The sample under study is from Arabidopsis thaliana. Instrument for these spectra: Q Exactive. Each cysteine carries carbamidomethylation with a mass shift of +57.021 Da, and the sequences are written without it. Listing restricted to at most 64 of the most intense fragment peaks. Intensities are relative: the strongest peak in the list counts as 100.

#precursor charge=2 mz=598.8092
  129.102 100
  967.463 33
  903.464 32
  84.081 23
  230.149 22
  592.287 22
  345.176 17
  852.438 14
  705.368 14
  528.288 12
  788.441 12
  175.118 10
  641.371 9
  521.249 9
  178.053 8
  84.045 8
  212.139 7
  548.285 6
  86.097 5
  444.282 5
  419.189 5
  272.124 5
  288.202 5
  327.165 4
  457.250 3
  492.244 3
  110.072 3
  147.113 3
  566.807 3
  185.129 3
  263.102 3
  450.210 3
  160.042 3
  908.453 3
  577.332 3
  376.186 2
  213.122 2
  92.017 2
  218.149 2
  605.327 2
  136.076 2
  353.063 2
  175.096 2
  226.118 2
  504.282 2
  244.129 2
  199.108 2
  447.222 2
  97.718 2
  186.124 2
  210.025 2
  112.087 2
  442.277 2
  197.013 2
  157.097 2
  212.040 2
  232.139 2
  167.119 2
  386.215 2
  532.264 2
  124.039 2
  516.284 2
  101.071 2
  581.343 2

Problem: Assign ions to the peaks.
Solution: Imm-Q-NH3 84.045, Imm-K-NH3 84.081, Imm-L/I 86.097, Imm-Q 101.071, Imm-R-NH3 112.087, y1 175.118, b2-H2O 212.139, b2-NH3 213.122, b2 230.149, b3-H2O 327.165, b3 345.176, int. DFL 376.186, y3-CH4SO 386.215, int. DFLA 447.222, y3 450.210, y4-CH4SO 457.250, b4 492.244, int. KDFL 504.282, y9-CH4SO(2+) 516.284, y4 521.249, y5-CH4SO 528.288, y9(2+) 548.285, prec-CH4SO(2+) 566.807, a5 577.332, y5 592.287, b5 605.327, y6-CH4SO 641.371, y6 705.368, y7-CH4SO 788.441, y7 852.438, y8-CH4SO 903.464, y8 967.463

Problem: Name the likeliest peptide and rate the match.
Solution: {"TKDFLAAM(ox)QR": "secure"}

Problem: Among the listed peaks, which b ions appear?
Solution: b2, b3, b4 and b5.